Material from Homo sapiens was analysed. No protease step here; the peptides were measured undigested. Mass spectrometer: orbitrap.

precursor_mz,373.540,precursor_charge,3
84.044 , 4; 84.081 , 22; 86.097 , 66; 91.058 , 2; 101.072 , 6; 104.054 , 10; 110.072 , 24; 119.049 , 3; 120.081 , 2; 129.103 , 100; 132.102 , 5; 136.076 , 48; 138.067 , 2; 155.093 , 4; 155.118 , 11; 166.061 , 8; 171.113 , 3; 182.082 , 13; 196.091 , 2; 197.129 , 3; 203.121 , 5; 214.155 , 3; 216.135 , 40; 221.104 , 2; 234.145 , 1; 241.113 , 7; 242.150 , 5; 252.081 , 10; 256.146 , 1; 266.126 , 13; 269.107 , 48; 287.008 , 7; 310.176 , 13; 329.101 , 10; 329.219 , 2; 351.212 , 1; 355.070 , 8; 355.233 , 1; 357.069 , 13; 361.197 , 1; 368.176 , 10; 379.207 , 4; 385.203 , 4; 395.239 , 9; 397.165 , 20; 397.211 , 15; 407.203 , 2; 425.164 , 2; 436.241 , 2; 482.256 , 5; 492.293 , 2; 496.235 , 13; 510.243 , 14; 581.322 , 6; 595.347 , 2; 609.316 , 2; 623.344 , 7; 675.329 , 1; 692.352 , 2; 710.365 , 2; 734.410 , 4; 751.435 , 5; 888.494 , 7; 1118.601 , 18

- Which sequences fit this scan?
  VMHQIISKY (confident)

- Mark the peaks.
  y1 (182.082); y2 (310.176); y3 (397.211); y6 (751.435); y7 (888.494); b3 (368.176); b4 (496.235); b5 (609.316); y6-NH3 (734.410); y7-NH3²⁺ (436.241); a2 (203.121); a5 (581.322); prec (1118.601); int ISK (329.219); int QII (355.233); int HQI (379.207); int MHQ (397.165); int HQII (492.293); immonium Q-NH3 (84.044); immonium K-NH3 (84.081); immonium L/I (86.097); immonium Q (101.072); immonium M (104.054); immonium H (110.072); immonium Y (136.076)

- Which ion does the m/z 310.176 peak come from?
  It is y2 at m/z 310.176: the last 2 residues (KY), charge 1+.